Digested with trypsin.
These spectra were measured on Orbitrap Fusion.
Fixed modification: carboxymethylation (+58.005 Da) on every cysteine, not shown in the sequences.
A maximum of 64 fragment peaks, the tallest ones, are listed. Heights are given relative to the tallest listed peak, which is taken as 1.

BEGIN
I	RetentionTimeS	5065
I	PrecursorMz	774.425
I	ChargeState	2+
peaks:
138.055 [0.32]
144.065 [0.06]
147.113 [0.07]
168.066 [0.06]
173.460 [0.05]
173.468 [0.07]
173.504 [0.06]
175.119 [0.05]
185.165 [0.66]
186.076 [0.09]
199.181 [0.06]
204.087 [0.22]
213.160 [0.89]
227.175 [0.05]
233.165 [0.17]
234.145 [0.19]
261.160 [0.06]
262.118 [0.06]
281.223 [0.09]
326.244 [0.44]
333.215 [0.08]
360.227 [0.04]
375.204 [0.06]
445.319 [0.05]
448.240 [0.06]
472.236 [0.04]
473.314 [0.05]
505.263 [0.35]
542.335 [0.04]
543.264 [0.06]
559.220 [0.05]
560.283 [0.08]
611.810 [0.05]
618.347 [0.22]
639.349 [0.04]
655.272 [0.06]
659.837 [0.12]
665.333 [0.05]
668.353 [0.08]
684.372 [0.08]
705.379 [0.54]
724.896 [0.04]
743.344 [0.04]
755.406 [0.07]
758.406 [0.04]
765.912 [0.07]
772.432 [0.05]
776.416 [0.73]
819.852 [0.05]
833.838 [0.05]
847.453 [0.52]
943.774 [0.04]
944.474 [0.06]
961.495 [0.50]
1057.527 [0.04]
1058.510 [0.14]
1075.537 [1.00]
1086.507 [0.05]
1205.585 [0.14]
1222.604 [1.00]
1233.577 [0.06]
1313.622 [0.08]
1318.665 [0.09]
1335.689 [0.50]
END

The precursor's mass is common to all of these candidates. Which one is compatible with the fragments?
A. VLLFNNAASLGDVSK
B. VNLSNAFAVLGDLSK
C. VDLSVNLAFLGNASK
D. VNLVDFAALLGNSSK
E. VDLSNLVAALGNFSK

Answer: A, VLLFNNAASLGDVSK. b and y ions that find a matching peak: 20 for A, 3 for B, 3 for C, 3 for D and 3 for E.

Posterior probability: 0.99
Peak labels: {"147.11": "y1", "185.17": "a2", "199.18": "internal-LL-28", "213.16": "b2", "227.18": "internal-LL", "233.17": "internal-LF-28", "234.15": "y2", "261.16": "internal-LF", "262.12": "internal-FN", "326.24": "b3", "333.22": "y3", "375.20": "internal-LFN", "445.32": "a4", "448.24": "y4", "473.31": "b4", "505.26": "y5", "611.81": "y12^2+", "618.35": "y6", "659.84": "y13-17^2+", "668.35": "y13^2+", "684.37": "b6-17", "705.38": "y7", "724.90": "y14^2+", "755.41": "b7-17", "758.41": "y8-18", "765.91": "parent-17^2+", "772.43": "b7", "776.42": "y8", "847.45": "y9", "944.47": "y10-17", "961.50": "y10", "1057.53": "y11-18", "1058.51": "y11-17", "1075.54": "y11", "1205.59": "y12-17", "1222.60": "y12", "1318.67": "y13-17", "1335.69": "y13"}